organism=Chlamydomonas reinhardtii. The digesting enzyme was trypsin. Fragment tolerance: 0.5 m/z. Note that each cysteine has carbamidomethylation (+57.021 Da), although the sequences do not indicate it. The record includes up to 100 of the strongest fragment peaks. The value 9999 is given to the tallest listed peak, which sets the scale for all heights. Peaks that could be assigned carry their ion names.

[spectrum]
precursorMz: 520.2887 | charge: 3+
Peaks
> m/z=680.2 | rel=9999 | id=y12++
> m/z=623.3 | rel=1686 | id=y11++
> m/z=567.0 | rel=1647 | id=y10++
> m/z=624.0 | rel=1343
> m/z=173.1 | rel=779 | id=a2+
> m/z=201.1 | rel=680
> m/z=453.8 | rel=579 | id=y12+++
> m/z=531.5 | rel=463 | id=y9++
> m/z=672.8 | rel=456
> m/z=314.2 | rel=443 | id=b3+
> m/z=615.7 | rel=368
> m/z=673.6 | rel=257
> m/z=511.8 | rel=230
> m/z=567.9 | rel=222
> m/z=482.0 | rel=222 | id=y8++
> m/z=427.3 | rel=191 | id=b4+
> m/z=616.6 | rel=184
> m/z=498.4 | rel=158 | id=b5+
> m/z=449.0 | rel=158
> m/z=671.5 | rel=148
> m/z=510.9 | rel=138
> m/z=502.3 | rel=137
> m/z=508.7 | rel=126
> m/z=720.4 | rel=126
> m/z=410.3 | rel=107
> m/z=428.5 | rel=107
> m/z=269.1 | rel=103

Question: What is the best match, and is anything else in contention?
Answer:
1. SLLLAVNKCENVAK: almost certain